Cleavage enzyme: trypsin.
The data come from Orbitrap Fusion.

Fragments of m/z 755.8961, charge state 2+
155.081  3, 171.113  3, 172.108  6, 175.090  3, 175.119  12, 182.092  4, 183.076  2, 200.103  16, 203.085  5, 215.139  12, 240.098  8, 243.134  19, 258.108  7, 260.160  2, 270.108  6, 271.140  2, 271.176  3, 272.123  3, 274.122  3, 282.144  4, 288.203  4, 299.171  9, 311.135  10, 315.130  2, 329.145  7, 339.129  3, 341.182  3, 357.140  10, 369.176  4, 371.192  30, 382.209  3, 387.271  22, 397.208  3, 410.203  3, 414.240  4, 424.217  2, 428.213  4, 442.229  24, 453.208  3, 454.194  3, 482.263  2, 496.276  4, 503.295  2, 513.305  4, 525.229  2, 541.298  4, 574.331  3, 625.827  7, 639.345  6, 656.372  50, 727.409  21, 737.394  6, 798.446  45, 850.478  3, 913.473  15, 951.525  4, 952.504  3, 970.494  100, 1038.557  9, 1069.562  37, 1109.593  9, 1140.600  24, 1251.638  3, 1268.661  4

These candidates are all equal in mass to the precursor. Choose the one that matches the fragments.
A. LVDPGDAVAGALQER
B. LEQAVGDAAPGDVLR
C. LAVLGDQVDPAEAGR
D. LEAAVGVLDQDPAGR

B, that is, LEQAVGDAAPGDVLR.

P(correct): 99%
Peaks accounted for: 970.494 [y(10)]; 656.372 [y(6)]; 798.446 [y(8)]; 1069.562 [y(11)]; 371.192 [b(3)]; 1140.600 [y(12)]; 442.229 [b(4)]; 387.271 [y(3)]; 727.409 [y(7)]; 243.134 [b(2)]; 200.103 [internal QA]; 913.473 [y(9)]; 215.139 [a(2)]; 175.119 [y(1)]; 311.135 [internal EQA-H2O]; 299.171 [internal QAV]; 240.098 [internal EQ-H2O]; 329.145 [internal EQA]; 625.827 [y(13)-H2O++]; 258.108 [internal EQ]; 172.108 [internal QA-CO]; 639.345 [y(6)-NH3]; 270.108 [internal PGD]; 428.213 [internal EQAV]; 541.298 [b(5)]; 369.176 [internal PGDV]; 1268.661 [y(13)]; 288.203 [y(2)]; 513.305 [a(5)]; 1251.638 [y(13)-NH3]; 155.081 [internal PG]; 272.123 [internal VGD]; 271.176 [y(2)-NH3]; 171.113 [internal AV]; 424.217 [b(4)-H2O]; 482.263 [internal PGDVL]; 315.130 [internal GDAA]